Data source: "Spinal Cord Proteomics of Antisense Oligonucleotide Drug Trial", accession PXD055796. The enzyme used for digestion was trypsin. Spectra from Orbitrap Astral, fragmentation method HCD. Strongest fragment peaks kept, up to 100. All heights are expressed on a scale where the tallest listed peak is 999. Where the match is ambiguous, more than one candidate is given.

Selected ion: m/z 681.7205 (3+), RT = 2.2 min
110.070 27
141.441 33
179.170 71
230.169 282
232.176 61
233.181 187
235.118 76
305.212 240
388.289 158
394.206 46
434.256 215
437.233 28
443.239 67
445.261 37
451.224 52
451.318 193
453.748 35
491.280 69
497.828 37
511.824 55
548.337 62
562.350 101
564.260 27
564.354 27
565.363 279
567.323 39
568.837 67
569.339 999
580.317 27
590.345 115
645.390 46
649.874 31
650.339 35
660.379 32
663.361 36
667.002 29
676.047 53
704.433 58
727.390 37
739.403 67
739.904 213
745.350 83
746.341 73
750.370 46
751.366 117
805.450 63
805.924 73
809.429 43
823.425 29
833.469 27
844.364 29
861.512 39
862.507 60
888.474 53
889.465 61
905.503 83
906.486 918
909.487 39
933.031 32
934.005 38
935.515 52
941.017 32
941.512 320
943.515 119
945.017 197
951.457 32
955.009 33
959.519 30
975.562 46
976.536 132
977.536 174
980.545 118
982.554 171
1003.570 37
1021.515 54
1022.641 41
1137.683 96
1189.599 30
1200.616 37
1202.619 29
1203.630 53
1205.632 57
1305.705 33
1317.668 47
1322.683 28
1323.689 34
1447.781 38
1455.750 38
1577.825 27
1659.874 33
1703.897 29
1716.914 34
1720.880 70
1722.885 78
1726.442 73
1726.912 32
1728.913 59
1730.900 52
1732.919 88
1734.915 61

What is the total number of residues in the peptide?
It has 10 residues.

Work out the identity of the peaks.
305.212 tag ion, 434.256 b1, 451.318 y1, 453.748 y5++, 491.280 b2, 511.824 b4++, 548.337 y2-NH3, 562.350 a3, 565.363 y2, 569.339 b5++, 590.345 b3, 645.390 int. K[TMTpro]DP, 663.361 y3-NH3, 676.047 prec-NH3+++, 739.904 b8++, 805.450 y9++, 809.429 y4, 888.474 y5-H2O, 889.465 y5-NH3, 906.486 y5, 1021.515 y6, 1022.641 b4, 1137.683 b5

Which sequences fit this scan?
[TMTpro]-EGVK[TMTpro]DPEDNK[TMTpro]
ID confidence: secure, 99%

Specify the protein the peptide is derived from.
Intermembrane lipid transfer protein VPS13A (VPS13A, Q96RL7), residues 419 to 428.

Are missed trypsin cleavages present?
Total missed: 1 (after K4).